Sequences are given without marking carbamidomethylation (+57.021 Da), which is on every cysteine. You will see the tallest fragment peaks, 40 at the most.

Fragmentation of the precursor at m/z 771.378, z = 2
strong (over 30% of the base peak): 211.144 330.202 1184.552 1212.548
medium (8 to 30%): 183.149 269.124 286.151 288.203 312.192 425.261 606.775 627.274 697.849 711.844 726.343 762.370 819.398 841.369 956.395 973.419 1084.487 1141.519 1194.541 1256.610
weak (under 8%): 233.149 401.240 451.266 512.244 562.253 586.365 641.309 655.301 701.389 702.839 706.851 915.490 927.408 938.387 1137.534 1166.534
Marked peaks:
- 233.149: y2 +LT
- 330.202: y3 +P
- 401.240: y4 +A
- 586.365: y6 +KG
- 701.389: y7 +D
- 915.490: y9 +VD
- 1256.610: y12 +PED
- 706.851: y13^2+ +R
- 286.151: b2 +ER
- 512.244: b4 +PE
- 627.274: b5 +D
- 726.343: b6 +V
- 841.369: b7 +D
- 956.395: b8 +D
- 1084.487: b9 +K
- 1141.519: b10 +G
- 1212.548: b11 +A
- 606.775: b11^2+
- 655.301: b12^2+ +P
- 711.844: b13^2+ +L
- 312.192: y3-H2O
- 697.849: y13-H2O^2+
- 269.124: b2-NH3
- 938.387: b8-H2O
- 562.253: b10-H2O^2+
- 1194.541: b11-H2O
- 702.839: b13-H2O^2+
- 1184.552: a11
- 762.370: precursor-H2O^2+
- 183.149: int. PL-CO
- 211.144: int. PL
Peptide call: ERPEDVDDKGAPLT
Confidence: very high, 99%
Calculated monoisotopic mass: 1540.7369 Da | Share of listed intensity explained: 89% | Bond coverage: 12 of 13 | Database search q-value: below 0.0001 | Protein: hydroxymethylglutaryl-CoA lyase (SMACR_04155, A0A8S8ZMD5)

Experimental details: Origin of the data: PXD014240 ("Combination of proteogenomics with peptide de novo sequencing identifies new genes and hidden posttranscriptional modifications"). The biological material was derived from Sordaria macrospora. Recorded for this sample: strain: R19027 (wild type); genotype: wild type; genome: PRJNA391581; material: mycelium; time: 7 days; medium: BMM liquid medium; method: trypsin digestion, pH 8. Digestion was done with trypsin.